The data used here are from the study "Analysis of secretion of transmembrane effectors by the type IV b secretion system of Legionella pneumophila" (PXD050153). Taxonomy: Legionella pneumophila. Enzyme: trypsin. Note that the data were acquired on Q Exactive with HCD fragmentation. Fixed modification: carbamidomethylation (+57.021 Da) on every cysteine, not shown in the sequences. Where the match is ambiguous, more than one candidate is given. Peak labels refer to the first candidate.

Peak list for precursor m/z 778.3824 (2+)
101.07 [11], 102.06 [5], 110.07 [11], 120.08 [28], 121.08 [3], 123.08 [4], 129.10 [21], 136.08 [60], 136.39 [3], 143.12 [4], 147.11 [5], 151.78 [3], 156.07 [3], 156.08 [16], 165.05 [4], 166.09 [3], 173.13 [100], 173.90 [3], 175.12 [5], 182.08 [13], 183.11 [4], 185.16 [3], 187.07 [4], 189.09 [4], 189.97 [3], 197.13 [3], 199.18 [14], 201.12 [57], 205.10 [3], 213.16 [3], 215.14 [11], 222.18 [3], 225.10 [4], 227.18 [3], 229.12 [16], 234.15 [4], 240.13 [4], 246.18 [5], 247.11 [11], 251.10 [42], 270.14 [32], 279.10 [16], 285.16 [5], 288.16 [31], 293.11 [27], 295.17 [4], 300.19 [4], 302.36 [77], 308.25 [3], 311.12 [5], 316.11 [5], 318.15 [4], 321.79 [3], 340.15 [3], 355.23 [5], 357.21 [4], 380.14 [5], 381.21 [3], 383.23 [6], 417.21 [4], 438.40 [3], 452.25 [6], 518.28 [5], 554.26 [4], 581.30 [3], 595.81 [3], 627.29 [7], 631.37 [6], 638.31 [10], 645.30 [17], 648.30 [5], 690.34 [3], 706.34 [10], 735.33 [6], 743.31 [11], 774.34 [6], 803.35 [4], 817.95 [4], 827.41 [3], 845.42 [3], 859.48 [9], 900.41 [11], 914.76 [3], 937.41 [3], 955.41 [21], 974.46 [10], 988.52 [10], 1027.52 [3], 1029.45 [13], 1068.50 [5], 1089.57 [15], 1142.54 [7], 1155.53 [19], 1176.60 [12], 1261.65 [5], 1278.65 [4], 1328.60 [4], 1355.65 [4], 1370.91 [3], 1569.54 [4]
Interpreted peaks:
* 182.08 = y1+
* 311.12 = y2+
* 648.30 = y5+
* 735.33 = y6+
* 955.41 = y8+
* 1068.50 = y9+
* 1155.53 = y10+
* 1355.65 = y12+
* 201.12 = b2+
* 288.16 = b3+
* 293.11 = y2-H2O+
* 937.41 = y8-H2O+
* 183.11 = b2-H2O+
* 270.14 = b3-H2O+
* 383.23 = b4-H2O+
* 1027.52 = b10-H2O+
* 173.13 = a2+
* 102.06 = E immonium
* 110.07 = H immonium
* 136.08 = Y immonium
Rank 1: SISLSLGYSHSIEY (confidence 90%)
Modifications: none | Calculated mass: 1554.7566 Da | Precursor mass error: -4.1 ppm | Matched intensity: 40% | Specificity: one end was not made by the enzyme | Order not shown by the fragments: S1-I2, G7-Y8, H10-I12